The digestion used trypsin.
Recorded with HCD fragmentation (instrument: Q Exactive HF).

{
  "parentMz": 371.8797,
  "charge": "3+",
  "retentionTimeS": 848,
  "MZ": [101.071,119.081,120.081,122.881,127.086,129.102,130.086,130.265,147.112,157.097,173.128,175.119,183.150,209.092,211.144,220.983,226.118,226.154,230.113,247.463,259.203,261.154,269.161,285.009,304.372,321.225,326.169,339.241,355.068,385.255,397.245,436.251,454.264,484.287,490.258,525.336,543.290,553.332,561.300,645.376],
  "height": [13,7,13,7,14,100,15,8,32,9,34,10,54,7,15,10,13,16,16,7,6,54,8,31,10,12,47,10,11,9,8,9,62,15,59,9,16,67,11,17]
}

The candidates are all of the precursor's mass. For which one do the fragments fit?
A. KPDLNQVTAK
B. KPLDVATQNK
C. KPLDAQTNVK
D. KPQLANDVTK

Candidate B. Count the b and y ions that match: 3 for A, 8 for B, 4 for C and 2 for D.

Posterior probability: 99%
Fragment annotation:
101.07	imm. Q
129.10	y1-H2O+
130.09	y1-NH3+
147.11	y1+
183.15	PL-CO internal
211.14	PL internal
226.15	b2+
230.11	TQ internal
261.15	y2+
321.23	b3-H2O+
326.17	PLD internal
339.24	b3+
436.25	b4-H2O+
454.26	b4+
490.26	y4+
525.34	a5+
543.29	y5-H2O+
553.33	b5+
561.30	y5+